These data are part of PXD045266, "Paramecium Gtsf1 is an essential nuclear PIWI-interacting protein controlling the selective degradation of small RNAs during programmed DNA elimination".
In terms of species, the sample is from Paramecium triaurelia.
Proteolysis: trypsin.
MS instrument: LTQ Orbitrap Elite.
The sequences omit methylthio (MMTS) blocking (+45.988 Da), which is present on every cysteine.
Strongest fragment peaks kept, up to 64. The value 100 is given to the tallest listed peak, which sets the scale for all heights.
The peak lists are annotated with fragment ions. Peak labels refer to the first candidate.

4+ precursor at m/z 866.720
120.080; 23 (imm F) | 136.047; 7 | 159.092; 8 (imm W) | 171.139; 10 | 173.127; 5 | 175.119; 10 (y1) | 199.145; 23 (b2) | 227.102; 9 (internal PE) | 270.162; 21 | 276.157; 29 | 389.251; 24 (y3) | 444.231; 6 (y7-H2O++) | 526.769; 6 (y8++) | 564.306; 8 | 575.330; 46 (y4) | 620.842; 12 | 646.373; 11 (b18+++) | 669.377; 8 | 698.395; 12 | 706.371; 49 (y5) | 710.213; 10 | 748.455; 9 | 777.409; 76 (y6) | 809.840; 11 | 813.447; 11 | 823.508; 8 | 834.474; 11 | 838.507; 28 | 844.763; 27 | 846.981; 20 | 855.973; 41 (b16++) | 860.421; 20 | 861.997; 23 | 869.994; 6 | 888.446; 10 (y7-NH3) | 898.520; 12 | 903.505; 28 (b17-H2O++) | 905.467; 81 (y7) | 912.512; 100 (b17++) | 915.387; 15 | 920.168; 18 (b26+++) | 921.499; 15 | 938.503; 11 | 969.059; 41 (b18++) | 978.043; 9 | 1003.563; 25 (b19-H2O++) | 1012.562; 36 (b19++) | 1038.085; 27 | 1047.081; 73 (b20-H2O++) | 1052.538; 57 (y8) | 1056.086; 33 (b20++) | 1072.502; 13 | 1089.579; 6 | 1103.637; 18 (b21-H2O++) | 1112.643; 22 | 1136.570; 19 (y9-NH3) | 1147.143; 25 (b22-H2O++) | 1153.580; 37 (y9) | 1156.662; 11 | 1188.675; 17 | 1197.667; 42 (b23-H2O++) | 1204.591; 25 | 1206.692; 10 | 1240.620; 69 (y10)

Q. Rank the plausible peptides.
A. VVAPPERKFSVWIGGSILSSLSTFQAMWITR
Certainty: high, 99%

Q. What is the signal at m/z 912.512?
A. m/z 912.512 is identified as b17++, representing the first 17 residues (VVAPPERKFSVWIGGSI), charge 2+.